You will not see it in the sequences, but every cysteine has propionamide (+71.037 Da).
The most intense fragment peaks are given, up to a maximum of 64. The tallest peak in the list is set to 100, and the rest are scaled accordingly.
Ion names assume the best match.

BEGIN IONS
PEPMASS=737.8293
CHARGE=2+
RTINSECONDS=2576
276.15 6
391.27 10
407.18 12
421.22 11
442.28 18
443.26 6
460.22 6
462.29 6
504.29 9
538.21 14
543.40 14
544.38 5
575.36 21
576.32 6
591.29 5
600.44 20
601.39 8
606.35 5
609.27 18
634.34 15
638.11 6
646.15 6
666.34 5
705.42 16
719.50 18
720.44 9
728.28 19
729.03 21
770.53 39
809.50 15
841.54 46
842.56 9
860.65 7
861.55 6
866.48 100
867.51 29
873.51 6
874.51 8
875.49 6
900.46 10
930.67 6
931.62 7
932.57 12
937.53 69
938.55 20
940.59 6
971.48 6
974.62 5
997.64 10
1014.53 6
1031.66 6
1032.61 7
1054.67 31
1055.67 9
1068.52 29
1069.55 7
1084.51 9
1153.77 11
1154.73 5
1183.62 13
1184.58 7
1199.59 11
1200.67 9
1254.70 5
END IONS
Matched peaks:
mz,ion
276.15,y2 +EK
391.27,y3 +D
504.29,y4 +L
575.36,y5 +A
809.50,y7 +AY
866.48,y8 +G
937.53,y9 +A
1068.52,y10 +M
1183.62,y11 +D
1254.70,y12 +A
407.18,b4
538.21,b5 +M
609.27,b6 +A
666.34,b7 +G
900.46,b9 +AY
971.48,b10 +A
1084.51,b11 +L
1199.59,b12 +D
591.29,b6-H2O
729.03,parent-H2O++
576.32,y5 isotope
867.51,y8 isotope
938.55,y9 isotope
1069.55,y10 isotope
1184.58,y11 isotope
1200.67,b12 isotope
Best candidate: YGADMAGAYALDEK (near certain)
Mods: none
Explained intensity: 52%
Bonds covered: 10 of 13
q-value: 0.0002
Measured neutral mass: 1473.644 Da

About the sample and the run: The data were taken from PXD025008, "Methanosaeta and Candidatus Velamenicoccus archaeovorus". Metaproteomics of a methanogenic limonene-degrading enrichment culture containing Methanosaeta and the Omnitrophica (OP3) epibiont Candidatus Velamenicoccus archaeovorus, to study its predatory metabolism. Two replicate cultures were split by differential centrifugation into three cell fractions (10kS cells, 100S aggregates, 100S cells), each separated by SDS-PAGE into 10 gel slices. Experimental condition: run type: fraction series; organism: Methanosaeta and Candidatus Velamenicoccus archaeovorus (enrichment culture); material: cells; medium: methanogenic medium with limonene as carbon source; extract: 10 000 S pellet (10kS cells); fraction: gel slice 02. Digestion of the proteins employed trypsin. Acquisition: CID on LTQ Orbitrap Velos. Fragments were measured at unit resolution, so match them within 0.5 m/z.